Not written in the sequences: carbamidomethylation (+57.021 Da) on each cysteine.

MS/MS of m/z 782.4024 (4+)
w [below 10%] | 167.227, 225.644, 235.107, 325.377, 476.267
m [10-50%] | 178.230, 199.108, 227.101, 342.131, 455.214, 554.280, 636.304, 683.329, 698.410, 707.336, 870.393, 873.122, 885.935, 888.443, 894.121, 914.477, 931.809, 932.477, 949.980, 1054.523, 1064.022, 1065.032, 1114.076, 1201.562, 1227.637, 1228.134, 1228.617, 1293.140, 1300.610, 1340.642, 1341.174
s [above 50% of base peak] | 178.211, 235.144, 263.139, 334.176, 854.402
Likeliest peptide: VYALPEDLVEVKPK(gg)MVM(ox)TVFACLMGR
Assignment confidence: fairly high, 90%
Elemental formula: C139H228N34O39S4 | Calculated mass: 3125.5786 Da | Mass error: +0.6 ppm | Taxon: Homo sapiens | Measured neutral mass: 3125.580 Da | Order not fixed by the main ion series: V1-Y2, P5-E6, D7-V9, E10-V11, P13-M15, T18-V19, L23-R26
Labelled peaks:
334.18: b3
854.40: y7
263.14: b2
235.14: a2
894.12: y22(3+)
885.94: y14(2+)
707.34: y6
342.13: internal PED
554.28: internal PEDLV
1228.13: y20(2+) isotope
455.21: internal LPED
1064.02: y17(2+)
1201.56: y10
1054.52: y9
949.98: y15(2+)
931.81: y23(3+)
683.33: internal PEDLVE
227.10: internal PE
1300.61: y11
199.11: internal PE-CO
636.30: y5
1227.64: y20(2+)
235.11: internal YA
476.27: y4

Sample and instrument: Sample species: Homo sapiens. Experimental condition: strain: HEK293T; material: cells; genotype: mysterin wild type overexpression; extract: K-ε-GG ubiquitin remnant peptide enrichment. Digestion protease: trypsin. Run on Orbitrap Fusion Lumos, fragmented with HCD.